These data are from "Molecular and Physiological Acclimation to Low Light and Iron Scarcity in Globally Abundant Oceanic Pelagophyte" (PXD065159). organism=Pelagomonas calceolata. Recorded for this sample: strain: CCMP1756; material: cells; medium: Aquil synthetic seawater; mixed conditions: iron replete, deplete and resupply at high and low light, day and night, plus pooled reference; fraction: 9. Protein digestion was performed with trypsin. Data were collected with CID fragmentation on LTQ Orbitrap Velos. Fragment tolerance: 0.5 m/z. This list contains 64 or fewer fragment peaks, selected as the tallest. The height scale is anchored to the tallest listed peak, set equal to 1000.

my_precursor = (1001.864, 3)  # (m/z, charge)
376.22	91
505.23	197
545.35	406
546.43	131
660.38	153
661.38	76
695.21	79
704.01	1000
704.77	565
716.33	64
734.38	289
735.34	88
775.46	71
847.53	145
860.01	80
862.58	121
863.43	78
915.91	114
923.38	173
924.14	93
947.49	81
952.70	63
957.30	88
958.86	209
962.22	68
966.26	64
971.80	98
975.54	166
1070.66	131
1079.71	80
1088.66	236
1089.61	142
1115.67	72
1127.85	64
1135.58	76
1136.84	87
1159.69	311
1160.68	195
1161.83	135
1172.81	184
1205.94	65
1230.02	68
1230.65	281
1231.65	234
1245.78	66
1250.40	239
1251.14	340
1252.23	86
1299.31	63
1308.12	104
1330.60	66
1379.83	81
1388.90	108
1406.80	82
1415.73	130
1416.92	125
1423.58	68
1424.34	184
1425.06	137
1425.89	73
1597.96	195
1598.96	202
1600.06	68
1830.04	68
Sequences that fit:
#1 (+229.16)-C(+57.02)DTQIQLAPLLDGATFVRDDTVVAR: 99%
Mods: a TMT 6/10/11-plex tag on the N-terminus and carbamidomethylation on C1
Calculated mass: 3002.5698 Da
Explained intensity: 54%
Backbone bonds with an ion: 13 of 24
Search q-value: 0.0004
Precursor neutral mass: 3002.570 Da
Residues whose order the peaks leave open: T3-Q4, P9-D12, G13-R18, T21-V23
Explained peaks:
376.22	91 [unassigned]
505.23	197 [b2]
545.35	406 [y5]
546.43	131 [y5 isotope]
660.38	153 [y6]
661.38	76 [y6 isotope]
695.21	79 [unassigned]
704.01	1000 [y13++]
704.77	565 [unassigned]
716.33	64 [b4-H2O]
734.38	289 [b4]
735.34	88 [b4 isotope]
775.46	71 [y7]
847.53	145 [b5]
860.01	80 [unassigned]
862.58	121 [unassigned]
863.43	78 [unassigned]
915.91	114 [unassigned]
923.38	173 [y17++]
924.14	93 [unassigned]
947.49	81 [a6]
952.70	63 [unassigned]
957.30	88 [unassigned]
958.86	209 [y18++]
962.22	68 [unassigned]
966.26	64 [unassigned]
971.80	98 [unassigned]
975.54	166 [b6]
1070.66	131 [unassigned]
1079.71	80 [unassigned]
1088.66	236 [b7]
1089.61	142 [b7 isotope]
1115.67	72 [unassigned]
1127.85	64 [unassigned]
1135.58	76 [y21++]
1136.84	87 [unassigned]
1159.69	311 [b8]
1160.68	195 [unassigned]
1161.83	135 [unassigned]
1172.81	184 [b19++]
1205.94	65 [unassigned]
1230.02	68 [unassigned]
1230.65	281 [unassigned]
1231.65	234 [unassigned]
1245.78	66 [unassigned]
1250.40	239 [y23++]
1251.14	340 [unassigned]
1252.23	86 [unassigned]
1299.31	63 [unassigned]
1308.12	104 [y24++]
1330.60	66 [unassigned]
1379.83	81 [b23++]
1388.90	108 [unassigned]
1406.80	82 [y13]
1415.73	130 [b24++]
1416.92	125 [unassigned]
1423.58	68 [unassigned]
1424.34	184 [unassigned]
1425.06	137 [unassigned]
1425.89	73 [unassigned]
1597.96	195 [b12]
1598.96	202 [b12 isotope]
1600.06	68 [unassigned]
1830.04	68 [unassigned]